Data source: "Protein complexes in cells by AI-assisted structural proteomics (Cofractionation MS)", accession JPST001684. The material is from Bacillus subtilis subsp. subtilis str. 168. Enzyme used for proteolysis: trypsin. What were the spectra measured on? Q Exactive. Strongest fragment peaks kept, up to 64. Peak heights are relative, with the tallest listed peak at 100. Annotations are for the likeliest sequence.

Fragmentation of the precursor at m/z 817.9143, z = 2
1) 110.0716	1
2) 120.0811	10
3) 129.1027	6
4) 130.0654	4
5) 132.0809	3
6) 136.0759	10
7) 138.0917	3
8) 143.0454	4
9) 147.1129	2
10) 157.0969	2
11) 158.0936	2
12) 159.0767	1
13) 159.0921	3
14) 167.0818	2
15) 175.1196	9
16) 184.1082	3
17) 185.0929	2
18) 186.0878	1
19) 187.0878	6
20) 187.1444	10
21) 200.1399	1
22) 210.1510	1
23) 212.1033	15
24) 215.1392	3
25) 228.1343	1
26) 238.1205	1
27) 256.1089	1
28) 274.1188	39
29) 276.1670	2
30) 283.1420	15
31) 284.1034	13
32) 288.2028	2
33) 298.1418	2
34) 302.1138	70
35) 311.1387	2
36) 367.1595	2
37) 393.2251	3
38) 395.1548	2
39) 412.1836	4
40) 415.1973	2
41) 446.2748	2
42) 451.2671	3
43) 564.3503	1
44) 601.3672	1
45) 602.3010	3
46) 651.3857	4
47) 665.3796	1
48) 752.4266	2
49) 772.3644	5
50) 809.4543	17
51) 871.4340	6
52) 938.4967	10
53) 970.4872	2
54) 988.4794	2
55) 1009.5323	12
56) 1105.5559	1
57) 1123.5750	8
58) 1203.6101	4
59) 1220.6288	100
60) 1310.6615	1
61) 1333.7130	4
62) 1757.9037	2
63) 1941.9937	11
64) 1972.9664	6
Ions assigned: 175.12 = y1, 288.20 = y2, 451.27 = y3, 564.35 = y4, 651.39 = y5, 752.43 = y6, 809.45 = y7, 938.50 = y8, 1009.53 = y9, 1123.58 = y10, 1220.63 = y11, 1333.71 = y12, 302.11 = b2, 415.20 = b3, 158.09 = y1-NH3, 1105.56 = y10-H2O, 1203.61 = y11-NH3, 602.30 = y11-NH3++, 284.10 = b2-H2O, 274.12 = a2, 159.08 = int. GT, 184.11 = int. PN-CO, 186.09 = int. NA, 212.10 = int. PN, 283.14 = int. PNA, 412.18 = int. PNAE, 136.08 = Imm-Y, 159.09 = Imm-W
Assignment: DWIPNAEGTSLYIR
Confidence: 99%
Precursor error: +2.5 ppm
Share of listed intensity explained: 75%
Bonds covered: 12 of 13
Source protein: Branched-chain-amino-acid aminotransferase 2 (ilvK, P39576)
Organism: Bacillus subtilis
Observed mass: 1633.814 Da
Residues the ladder does not order: D1-W2